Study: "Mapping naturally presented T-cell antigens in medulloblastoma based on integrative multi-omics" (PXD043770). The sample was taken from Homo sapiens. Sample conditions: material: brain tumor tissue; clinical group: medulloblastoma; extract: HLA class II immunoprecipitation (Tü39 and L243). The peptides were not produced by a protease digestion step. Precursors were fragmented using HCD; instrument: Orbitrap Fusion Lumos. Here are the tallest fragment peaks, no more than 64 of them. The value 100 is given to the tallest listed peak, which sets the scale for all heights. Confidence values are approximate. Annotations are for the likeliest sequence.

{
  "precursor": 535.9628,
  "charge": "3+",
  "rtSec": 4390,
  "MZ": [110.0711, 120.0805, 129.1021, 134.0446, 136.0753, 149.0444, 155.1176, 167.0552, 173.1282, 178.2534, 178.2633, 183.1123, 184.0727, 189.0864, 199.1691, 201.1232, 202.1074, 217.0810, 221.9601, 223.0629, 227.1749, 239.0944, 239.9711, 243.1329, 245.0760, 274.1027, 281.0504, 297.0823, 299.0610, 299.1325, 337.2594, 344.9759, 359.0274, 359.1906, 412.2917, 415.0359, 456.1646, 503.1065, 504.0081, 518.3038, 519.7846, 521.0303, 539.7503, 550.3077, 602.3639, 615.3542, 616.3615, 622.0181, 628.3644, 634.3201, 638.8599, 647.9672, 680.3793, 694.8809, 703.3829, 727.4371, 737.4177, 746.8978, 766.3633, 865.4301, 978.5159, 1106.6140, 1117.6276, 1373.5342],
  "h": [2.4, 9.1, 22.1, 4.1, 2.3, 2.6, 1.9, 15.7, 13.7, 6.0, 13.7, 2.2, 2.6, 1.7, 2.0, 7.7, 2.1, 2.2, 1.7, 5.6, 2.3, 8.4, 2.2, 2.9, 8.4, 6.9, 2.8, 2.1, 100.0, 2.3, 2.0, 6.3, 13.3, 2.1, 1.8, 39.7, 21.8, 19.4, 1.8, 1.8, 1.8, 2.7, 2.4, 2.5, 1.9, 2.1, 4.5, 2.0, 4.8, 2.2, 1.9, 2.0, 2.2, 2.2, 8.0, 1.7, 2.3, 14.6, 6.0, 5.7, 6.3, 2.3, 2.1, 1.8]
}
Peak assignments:
ion	m/z
y1 +D	134.0446
y6	766.3633
y7 +V	865.4301
y8 +L	978.5159
y9 +K	1106.6140
y11++ +GL	638.8599
y12++ +E	703.3829
y13++ +S	746.8978
b2 +LS	201.1232
b6	628.3644
y2-H2O	245.0760
b2-H2O	183.1123
a2	173.1282
int SEG	274.1027
int GLKL	412.2917
imm F	120.0805
Suggested sequence: LSEGLKLVDKFLED
Estimated confidence: high
PTMs: none; Molecular formula: C73H120N16O24; Precursor error: +0.3 ppm; Bond coverage: 8 of 13; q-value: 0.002; Observed mass: 1604.867 Da; Order not fixed by the main ion series: G4-L5, D9-E13